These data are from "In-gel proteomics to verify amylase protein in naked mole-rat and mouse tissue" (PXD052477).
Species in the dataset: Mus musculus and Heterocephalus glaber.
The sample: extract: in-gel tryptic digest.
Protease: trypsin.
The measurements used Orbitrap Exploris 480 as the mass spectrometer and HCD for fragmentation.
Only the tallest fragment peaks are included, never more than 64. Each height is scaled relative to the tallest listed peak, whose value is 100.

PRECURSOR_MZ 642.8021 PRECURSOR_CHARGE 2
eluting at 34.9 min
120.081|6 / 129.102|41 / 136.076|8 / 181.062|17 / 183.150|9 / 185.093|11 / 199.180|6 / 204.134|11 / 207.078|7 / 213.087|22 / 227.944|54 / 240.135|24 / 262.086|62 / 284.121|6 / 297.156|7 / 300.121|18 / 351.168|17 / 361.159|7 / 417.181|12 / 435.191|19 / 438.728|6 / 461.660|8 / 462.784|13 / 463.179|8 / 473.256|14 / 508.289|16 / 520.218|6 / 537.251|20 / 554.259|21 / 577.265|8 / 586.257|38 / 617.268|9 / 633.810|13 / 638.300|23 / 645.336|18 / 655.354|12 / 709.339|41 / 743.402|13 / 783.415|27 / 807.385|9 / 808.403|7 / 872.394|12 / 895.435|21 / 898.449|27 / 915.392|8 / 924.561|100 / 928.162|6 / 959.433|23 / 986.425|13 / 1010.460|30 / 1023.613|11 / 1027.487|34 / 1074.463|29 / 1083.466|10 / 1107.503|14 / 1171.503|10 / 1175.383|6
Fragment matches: 204.134 -> y2 +GK, 351.168 -> y3 +M(+15.99), 537.251 -> y4 +W, 638.300 -> y5 +T, 709.339 -> y6 +A, 872.394 -> y7 +Y, 959.433 -> y8 +S, 1074.463 -> y9 +D, 1171.503 -> y10 +P, 586.257 -> y10^2, 129.102 -> y1-18, 520.218 -> y4-17, 645.336 -> y6-64, 808.403 -> y7-64, 895.435 -> y8-64, 1010.460 -> y9-64, 554.259 -> y10-64^2, 183.150 -> a2, 300.121 -> PDS internal, 136.076 -> immonium Y
Best match: LPDSYATWM(+15.99)GK, 99%
Calculated monoisotopic mass: 1283.5856 Da; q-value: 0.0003; Protein match: Xaa-Pro dipeptidase (Pepd, Q11136); Species: Mus musculus; Order not shown by the fragments: G10-K11